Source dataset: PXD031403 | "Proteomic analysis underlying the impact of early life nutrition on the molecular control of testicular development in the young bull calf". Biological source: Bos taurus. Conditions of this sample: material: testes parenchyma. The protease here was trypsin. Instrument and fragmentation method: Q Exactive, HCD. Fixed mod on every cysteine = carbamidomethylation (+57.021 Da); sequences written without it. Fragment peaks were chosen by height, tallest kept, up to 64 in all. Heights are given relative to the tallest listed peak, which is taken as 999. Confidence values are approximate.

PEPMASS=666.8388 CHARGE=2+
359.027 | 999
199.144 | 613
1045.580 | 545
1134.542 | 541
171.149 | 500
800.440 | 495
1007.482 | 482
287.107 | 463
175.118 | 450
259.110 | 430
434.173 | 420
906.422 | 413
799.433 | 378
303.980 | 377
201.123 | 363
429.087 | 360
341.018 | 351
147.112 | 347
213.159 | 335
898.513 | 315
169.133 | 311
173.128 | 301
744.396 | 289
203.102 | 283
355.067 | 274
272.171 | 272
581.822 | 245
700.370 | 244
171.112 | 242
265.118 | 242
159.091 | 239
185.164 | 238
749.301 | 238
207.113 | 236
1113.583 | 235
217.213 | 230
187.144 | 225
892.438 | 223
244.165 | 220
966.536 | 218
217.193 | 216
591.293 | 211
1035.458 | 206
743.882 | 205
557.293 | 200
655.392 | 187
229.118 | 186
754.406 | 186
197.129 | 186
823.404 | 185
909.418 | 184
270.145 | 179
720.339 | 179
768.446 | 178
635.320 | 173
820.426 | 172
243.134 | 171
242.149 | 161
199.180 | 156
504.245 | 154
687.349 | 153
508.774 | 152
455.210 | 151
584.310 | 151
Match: VVVEWELTDDK [0.99]
PTMs: none; Formula: C60H93N13O21; Calculated mass: 1331.6609 Da; Error: +1.6 ppm; Explained intensity: 18%; Protein: NPC intracellular cholesterol transporter 2 (NPC2, P79345); Location: 124-134; Observed mass: 1331.663 Da; Residues the ladder does not order: L7-D10
Fragment assignments:
147.112 → y1
159.091 → imm. W
171.149 → a2
199.144 → b2
591.293 → y5
720.339 → y6
906.422 → y7
1035.458 → y8
1134.542 → y9